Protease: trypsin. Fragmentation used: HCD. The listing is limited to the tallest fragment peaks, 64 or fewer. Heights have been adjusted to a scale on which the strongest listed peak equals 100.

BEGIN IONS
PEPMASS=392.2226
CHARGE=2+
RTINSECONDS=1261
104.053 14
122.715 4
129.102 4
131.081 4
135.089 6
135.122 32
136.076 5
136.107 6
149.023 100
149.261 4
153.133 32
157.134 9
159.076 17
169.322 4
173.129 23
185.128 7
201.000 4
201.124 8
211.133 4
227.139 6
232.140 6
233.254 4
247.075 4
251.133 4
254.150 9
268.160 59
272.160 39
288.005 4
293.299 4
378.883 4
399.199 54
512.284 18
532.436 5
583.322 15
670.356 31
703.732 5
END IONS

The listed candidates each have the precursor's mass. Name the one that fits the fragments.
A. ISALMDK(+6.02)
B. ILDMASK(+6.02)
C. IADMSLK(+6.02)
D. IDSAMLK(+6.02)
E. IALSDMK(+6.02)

Option A, ISALMDK(+6.02).

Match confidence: confident
Explained peaks: 153.133 -> y1, 268.160 -> y2, 399.199 -> y3, 512.284 -> y4, 583.322 -> y5, 670.356 -> y6, 201.124 -> b2, 272.160 -> b3, 135.122 -> y1-H2O, 136.107 -> y1-NH3, 251.133 -> y2-NH3, 254.150 -> b3-H2O, 173.129 -> a2, 131.081 -> int(SA-CO), 157.134 -> int(AL-CO), 159.076 -> int(SA), 185.128 -> int(AL), 247.075 -> int(MD), 104.053 -> imm M